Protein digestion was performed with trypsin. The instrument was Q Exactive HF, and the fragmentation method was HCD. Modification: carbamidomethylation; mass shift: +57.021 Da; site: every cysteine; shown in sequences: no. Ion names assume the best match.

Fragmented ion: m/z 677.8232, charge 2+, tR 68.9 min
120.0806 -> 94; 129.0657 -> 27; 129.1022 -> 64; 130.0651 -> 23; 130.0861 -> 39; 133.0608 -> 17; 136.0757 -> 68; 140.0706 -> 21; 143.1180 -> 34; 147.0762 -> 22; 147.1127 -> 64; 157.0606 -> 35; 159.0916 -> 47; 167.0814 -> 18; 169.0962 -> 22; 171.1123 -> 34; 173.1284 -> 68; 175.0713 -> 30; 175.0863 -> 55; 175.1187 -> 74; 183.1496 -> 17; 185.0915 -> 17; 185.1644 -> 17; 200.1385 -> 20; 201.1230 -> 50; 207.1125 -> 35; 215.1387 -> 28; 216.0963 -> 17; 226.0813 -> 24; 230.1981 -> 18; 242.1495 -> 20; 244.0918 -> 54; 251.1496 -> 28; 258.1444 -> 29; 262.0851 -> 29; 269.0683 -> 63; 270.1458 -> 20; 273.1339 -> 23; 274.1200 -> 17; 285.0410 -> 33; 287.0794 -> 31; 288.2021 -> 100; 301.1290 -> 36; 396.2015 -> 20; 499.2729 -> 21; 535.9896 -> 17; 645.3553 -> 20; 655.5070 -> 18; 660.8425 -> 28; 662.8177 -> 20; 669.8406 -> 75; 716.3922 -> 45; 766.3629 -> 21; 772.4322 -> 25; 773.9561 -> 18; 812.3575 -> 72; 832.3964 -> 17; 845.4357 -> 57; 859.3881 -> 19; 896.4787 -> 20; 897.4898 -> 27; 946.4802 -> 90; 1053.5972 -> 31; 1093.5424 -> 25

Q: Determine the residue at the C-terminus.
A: It is arginine (R).

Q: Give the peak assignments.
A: 175.1187 [y1+], 288.2021 [y2+], 645.3553 [y5+], 716.3922 [y6+], 845.4357 [y7+], 946.4802 [y8+], 1093.5424 [y9+], 175.0713 [b2+], 157.0606 [b2-H2O+], 244.0918 [b3-H2O+], 147.0762 [a2+], 120.0806 [imm F]

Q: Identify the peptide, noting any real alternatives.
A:
1. SSSFTEAEIDIR (confident, 99%)

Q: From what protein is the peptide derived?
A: Protein MON2 homolog (MON2, Q7Z3U7), residues 1562 to 1573.

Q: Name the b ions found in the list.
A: b2.

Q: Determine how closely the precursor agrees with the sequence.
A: Since the calculated m/z is 677.8279, the error works out to -6.9 ppm.

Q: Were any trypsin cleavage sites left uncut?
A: No missed cleavages.